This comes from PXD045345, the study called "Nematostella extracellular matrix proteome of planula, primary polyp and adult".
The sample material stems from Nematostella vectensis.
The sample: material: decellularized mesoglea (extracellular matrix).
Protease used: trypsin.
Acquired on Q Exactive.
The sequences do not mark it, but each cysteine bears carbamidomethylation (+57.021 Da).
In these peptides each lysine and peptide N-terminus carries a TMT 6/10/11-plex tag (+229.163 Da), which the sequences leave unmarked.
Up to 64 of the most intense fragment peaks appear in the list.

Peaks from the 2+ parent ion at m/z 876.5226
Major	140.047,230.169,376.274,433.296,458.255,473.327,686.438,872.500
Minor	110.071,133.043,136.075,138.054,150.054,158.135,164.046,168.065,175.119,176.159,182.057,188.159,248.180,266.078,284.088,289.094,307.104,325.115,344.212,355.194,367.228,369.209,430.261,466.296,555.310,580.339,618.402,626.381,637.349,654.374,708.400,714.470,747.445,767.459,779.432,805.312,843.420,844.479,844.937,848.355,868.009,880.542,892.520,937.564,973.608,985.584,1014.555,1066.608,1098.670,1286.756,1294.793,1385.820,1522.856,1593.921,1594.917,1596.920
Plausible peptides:
1) HVNQALIELEK: 0.99
PTMs: only the fixed ones; Monoisotopic mass: 1751.0347 Da; Error: -2.3 ppm; Share of listed intensity explained: 27%; Bonds covered: 9 of 10; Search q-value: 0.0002; From protein: Ferritin (NEMVEDRAFT_v1g191126, A7SLM6); Location: 105-115; Taxon: Nematostella vectensis; Residues the ladder does not order: L9-E10
Identified fragments: y1 +K at 376.274, y3 +LE at 618.402, y4 +E at 747.445, y6 +LI at 973.608, y9 +NQA at 1286.756, y10 +V at 1385.820, b1 +H at 367.228, b2 +V at 466.296, b3 +N at 580.339, b4 +Q at 708.400, b5 +A at 779.432, b6 +L at 892.520, parent-NH3^2 at 868.009, imm. H at 110.071, intact tag at 230.169